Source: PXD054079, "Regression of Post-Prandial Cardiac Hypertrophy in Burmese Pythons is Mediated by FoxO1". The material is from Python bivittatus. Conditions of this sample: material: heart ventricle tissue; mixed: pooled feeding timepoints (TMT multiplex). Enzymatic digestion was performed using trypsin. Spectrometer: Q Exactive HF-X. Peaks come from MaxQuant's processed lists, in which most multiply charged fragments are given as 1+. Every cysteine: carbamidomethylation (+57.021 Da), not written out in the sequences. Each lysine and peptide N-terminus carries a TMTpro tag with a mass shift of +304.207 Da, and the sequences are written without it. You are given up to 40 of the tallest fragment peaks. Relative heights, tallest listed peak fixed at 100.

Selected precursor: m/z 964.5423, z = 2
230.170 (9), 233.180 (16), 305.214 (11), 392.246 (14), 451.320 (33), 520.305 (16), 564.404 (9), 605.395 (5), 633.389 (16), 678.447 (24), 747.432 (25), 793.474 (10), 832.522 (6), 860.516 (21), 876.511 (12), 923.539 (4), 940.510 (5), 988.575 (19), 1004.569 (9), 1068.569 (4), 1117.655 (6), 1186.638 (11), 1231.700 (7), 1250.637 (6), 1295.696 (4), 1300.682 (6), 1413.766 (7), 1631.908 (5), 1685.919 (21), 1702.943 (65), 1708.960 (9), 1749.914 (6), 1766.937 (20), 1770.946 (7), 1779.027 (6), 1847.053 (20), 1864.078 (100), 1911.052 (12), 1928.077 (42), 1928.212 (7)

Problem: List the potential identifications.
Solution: SQLNLQM(+15.99)DNLK
ID confidence: high

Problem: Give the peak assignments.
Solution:
| m/z | ion |
|---|---|
| 1928.077 | parent |
| 451.320 | y1 |
| 747.432 | b4 |
| 678.447 | y3 |
| 860.516 | b5 |
| 988.575 | b6 |
| 520.305 | b2 |
| 633.389 | b3 |
| 392.246 | b1 |
| 876.511 | y5-CH4SO |
| 1186.638 | b8-CH4SO |
| 305.214 | cleaved tag |
| 793.474 | y4 |
| 1004.569 | y6-CH4SO |
| 564.404 | y2 |
| 1413.766 | b10-CH4SO |
| 1231.700 | y8-CH4SO |
| 1117.655 | y7-CH4SO |
| 1300.682 | b9-CH4SO |
| 1250.637 | b8 |
| 832.522 | a5 |
| 605.395 | a3 |
| 940.510 | y5 |
| 1068.569 | y6 |
| 1295.696 | y8 |

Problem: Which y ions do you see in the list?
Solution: y1, y2, y3, y4, y5, y6 and y8.